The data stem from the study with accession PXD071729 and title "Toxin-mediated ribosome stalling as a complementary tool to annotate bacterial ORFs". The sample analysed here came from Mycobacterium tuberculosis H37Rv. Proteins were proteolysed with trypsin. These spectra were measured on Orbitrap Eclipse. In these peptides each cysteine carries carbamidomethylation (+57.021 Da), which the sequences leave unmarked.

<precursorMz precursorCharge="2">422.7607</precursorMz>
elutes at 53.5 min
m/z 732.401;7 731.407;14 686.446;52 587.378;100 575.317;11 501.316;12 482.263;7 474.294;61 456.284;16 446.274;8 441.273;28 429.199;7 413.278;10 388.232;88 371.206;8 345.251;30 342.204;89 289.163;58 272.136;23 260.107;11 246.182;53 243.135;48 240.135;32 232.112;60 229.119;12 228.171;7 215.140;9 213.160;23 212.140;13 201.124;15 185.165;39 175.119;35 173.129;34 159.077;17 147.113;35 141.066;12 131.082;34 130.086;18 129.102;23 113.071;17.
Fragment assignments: 147.113 is y1 | 246.182 is y2 | 345.251 is y3 | 474.294 is y4 | 587.378 is y5 | 686.446 is y6 | 159.077 is b2 | 129.102 is y1-H2O | 130.086 is y1-NH3 | 228.171 is y2-H2O | 456.284 is y4-H2O | 141.066 is b2-H2O | 240.135 is b3-H2O | 482.263 is b5-H2O | 131.082 is a2 | 342.204 is internal VIE | 441.273 is internal VIEV
Potential peptides: {"GTVIEVVK": "99%"}
Mass error: +0.3 ppm
Taxon: Mycobacterium tuberculosis
Order not fixed by the main ion series: G1-T2